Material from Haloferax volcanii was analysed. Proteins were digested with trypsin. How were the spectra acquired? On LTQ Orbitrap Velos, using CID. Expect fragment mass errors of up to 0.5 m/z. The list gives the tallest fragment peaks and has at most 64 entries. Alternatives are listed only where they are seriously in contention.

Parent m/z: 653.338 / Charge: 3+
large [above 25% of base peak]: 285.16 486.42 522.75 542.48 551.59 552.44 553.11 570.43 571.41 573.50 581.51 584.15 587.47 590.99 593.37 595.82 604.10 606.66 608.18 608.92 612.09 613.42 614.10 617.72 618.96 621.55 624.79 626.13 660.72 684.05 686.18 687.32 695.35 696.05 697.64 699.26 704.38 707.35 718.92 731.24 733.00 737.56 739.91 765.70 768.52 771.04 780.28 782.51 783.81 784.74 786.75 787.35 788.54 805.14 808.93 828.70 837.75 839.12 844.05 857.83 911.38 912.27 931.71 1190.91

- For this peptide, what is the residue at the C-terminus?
  Lysine (K)

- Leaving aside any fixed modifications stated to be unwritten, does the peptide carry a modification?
  Negative.

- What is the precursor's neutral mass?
  It is 1956.992 Da, since (m/z − 1.00728) × 3 gives that value.

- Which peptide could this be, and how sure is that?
  HFDVAPTYGDAELKLGPK, high

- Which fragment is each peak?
  695.35 is y13²⁺ | 570.43 is b5 | 837.75 is y16²⁺ | 911.38 is y17²⁺ | 595.82 is y11²⁺ | 784.74 is y7 | 542.48 is y5 | 768.52 is b7 | 1190.91 is y11 | 780.28 is y15²⁺ | 285.16 is b2 | 828.70 is y16-H2O²⁺

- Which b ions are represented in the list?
  b2, b5 and b7.

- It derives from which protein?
  Aldo/keto reductase (JK351_04475, A0A8T5CLV1), residues 45 to 62 (shared; other genes: 1).

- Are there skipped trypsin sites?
  1 (after K14).